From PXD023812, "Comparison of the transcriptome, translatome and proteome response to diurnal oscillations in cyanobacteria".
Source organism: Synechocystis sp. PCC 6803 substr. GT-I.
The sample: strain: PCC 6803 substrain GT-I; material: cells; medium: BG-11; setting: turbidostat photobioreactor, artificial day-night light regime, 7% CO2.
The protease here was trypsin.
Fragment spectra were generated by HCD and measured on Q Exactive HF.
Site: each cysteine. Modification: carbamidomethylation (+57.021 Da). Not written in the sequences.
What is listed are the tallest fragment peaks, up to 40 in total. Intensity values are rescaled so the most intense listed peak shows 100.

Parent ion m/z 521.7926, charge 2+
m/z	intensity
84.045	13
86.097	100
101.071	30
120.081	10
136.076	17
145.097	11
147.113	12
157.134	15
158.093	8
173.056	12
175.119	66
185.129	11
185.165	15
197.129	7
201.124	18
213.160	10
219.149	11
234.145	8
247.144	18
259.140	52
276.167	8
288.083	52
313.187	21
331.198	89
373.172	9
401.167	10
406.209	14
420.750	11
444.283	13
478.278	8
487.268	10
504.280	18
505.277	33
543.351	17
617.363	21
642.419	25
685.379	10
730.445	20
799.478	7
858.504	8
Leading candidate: DGDIVVIPSK
Confidence: 99%
Next best: none
Elemental formula: C46H79N11O16
Mass error: +0.0 ppm
Bond coverage: 8 of 9
Residues whose order the peaks leave open: D1-G2
Ion assignments: 86.10: imm(L/I), 331.20: y3, 288.08: b3, 642.42: y6, 313.19: y3-H2O, 543.35: y5, 185.17: internal IV-CO, 444.28: y4, 173.06: b2, 147.11: y1, 401.17: b4, 213.16: internal IV, 373.17: a4, 234.15: y2